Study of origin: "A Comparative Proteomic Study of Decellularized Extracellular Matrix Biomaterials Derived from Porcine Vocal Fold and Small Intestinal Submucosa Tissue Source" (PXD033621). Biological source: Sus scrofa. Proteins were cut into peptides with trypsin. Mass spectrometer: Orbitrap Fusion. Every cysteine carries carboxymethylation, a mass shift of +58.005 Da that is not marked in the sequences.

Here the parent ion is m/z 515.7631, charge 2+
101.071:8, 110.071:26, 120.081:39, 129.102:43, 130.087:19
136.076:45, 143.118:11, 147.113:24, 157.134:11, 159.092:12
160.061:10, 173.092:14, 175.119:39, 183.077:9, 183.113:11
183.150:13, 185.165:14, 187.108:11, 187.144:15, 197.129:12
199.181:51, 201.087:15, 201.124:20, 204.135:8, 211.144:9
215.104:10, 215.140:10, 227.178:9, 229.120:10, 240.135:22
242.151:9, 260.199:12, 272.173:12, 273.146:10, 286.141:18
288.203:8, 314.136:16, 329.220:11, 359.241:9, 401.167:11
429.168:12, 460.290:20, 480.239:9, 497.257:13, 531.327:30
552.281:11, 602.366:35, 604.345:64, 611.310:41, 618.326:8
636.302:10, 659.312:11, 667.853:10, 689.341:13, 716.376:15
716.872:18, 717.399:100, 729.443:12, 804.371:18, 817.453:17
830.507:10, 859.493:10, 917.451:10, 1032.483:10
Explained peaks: {"175.119": "y1", "286.141": "a3", "314.136": "b3", "359.241": "y3", "401.167": "a4", "429.168": "b4", "460.290": "y4", "531.327": "y5", "602.366": "y6", "717.399": "y7"}
Best candidate: [+27.9949]-ADVDAATLAR - 0.85
Mods: formylation on the N-terminus | Elemental formula: C42H71N13O17 | Bonds covered: 6 of 9 | Observed mass: 1029.512 Da | Residues whose order the peaks leave open: A1-V3, L8-A9